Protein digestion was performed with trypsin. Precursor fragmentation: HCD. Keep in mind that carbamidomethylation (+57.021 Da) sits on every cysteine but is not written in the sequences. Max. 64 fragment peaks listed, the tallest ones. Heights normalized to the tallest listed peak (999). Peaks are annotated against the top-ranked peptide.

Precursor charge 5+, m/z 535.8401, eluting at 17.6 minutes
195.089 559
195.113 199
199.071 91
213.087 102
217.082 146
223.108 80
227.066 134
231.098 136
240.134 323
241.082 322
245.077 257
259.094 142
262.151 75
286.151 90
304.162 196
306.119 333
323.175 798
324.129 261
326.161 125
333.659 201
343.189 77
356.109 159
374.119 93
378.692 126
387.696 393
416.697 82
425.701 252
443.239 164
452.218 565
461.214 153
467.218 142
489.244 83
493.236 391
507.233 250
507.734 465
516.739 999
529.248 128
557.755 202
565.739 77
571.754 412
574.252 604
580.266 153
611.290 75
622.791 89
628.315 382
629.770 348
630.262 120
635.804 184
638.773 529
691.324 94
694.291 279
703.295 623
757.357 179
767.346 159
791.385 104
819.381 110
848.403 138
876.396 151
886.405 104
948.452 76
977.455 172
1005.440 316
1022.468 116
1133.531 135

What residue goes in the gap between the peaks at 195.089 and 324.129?
The match is glutamate (E): gap 129.040, residue mass 129.043.

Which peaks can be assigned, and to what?
- y2+ +ER, 304.16
- y5++ +GQR, 323.18
- y6++ +E, 387.70
- y7++ +E, 452.22
- y8++ +E, 516.74
- y9++ +D, 574.25
- y10++ +E, 638.77
- y11++ +E, 703.30
- y12++ +K, 767.35
- y16++, 1005.44
- b2+ +HG, 195.09
- b3+ +E, 324.13
- b5++ +WR, 333.66
- b7++ +PS, 425.70
- b8++ +Y, 507.23
- b9++ +E, 571.75
- b10++ +K, 635.80
- b11+++ +E, 467.22
- y2-H2O+, 286.15
- y3-NH3+, 443.24
- y5-NH3+, 628.32
- y6-NH3+, 757.36
- y6-H2O++, 378.69
- y7-NH3+, 886.41
- y8-H2O++, 507.73
- y9-NH3++, 565.74
- y10-H2O++, 629.77
- y10-NH3++, 630.26
- y11-H2O++, 694.29
- b3-H2O+, 306.12
- b7-H2O++, 416.70
- b11-H2O++, 691.32
- internal ED-CO, 217.08
- internal ED-H2O, 227.07
- internal EE-CO, 231.10
- internal EE-H2O, 241.08
- internal ED, 245.08
- internal EE, 259.09
- internal WR, 343.19
- internal EED-H2O, 356.11
- internal EED, 374.12
- internal GEWR, 529.25

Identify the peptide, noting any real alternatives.
1. HGEWRPSYEKEEDEEEGQRER (almost certain)

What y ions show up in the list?
y2, y5, y6, y7, y8, y9, y10, y11, y12 and y16.

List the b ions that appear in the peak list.
b2, b3, b5, b7, b8, b9, b10 and b11.

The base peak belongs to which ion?
The ion at m/z 516.739 is y8++, corresponding to the last 8 residues (EEEGQRER), charge 2+.